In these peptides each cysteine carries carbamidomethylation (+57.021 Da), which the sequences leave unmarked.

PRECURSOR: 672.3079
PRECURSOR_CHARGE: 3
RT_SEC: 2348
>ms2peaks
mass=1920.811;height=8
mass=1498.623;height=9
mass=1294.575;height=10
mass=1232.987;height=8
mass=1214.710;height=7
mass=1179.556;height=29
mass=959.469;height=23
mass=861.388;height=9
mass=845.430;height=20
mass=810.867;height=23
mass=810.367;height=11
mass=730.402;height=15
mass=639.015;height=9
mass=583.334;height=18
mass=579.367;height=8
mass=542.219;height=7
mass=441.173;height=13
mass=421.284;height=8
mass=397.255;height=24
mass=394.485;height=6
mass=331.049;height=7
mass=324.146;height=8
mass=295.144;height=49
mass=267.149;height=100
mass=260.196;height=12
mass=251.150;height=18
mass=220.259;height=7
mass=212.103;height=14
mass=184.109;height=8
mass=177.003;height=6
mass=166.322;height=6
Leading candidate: FFTPNNDGYNDFWHIK
Match confidence: 99%
Modified residues: none
Molecular formula: C96H123N23O26
Precursor error: +0.5 ppm
Cleavages seen: 10 of 15
Observed mass: 2013.902 Da
Order taken from the database: P4-N6, G8-Y9, I15-K16
Peak labels: a(2) at 267.15, b(2) at 295.14, y(9) at 1179.56, y(3) at 397.26, y(7) at 959.47, y(6) at 845.43, y(4) at 583.33, internal HI at 251.15, y(5) at 730.40, internal PN at 212.10, internal PNND at 441.17, y(2) at 260.20, y(13)^2 at 810.37, y(10) at 1294.58, internal WH at 324.15, internal PN-CO at 184.11

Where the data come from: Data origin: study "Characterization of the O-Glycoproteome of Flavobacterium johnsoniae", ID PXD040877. Organism(s): Flavobacterium johnsoniae UW101. Experimental condition: strain: UW101; extract: SDS-PAGE gel bands, trypsin digest. The digest was prepared with trypsin. MS instrument: Orbitrap Fusion Lumos.